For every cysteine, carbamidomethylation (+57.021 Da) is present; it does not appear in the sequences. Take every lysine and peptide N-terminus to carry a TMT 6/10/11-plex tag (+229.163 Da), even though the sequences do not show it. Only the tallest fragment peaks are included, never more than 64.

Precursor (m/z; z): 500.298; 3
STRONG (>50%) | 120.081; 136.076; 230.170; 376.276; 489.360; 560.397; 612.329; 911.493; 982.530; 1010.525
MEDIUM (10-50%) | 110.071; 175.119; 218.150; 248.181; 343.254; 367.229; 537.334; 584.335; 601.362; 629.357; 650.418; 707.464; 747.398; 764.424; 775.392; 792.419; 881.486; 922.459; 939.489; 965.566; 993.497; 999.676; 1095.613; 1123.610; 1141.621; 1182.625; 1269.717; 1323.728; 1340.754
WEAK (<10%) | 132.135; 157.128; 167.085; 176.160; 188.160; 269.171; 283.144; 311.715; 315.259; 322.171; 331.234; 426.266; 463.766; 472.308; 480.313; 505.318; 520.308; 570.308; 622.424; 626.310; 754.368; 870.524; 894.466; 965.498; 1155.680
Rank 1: GRGEYFAIK, probability 99%
Mods: only the fixed ones
Calculated mass: 1497.8709 Da
Matched intensity: 68%
Cleavages seen: 5 of 8
Identified fragments: {"imm F": 120.081, "imm Y": 136.076, "whole tag": 230.170, "y1": 376.276, "b2-17": 426.266, "y2": 489.360, "y3": 560.397, "a4": 601.362, "b4-17": 612.329, "b4": 629.357, "y4": 707.464, "a5": 764.424, "b5-17": 775.392, "b5": 792.419, "y5": 870.524, "a6": 911.493, "b6-17": 922.459, "b6": 939.489, "a7": 982.530, "b7-17": 993.497, "b7": 1010.525, "a8": 1095.613, "b8": 1123.610}

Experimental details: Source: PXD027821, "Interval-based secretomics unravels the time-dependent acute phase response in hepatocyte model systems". The sample originates from Homo sapiens. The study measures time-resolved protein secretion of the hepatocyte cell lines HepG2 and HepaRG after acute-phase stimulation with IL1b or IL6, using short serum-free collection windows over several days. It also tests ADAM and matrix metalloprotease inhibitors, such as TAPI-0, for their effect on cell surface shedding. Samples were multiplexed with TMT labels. The protease here was trypsin. MS used: Q Exactive.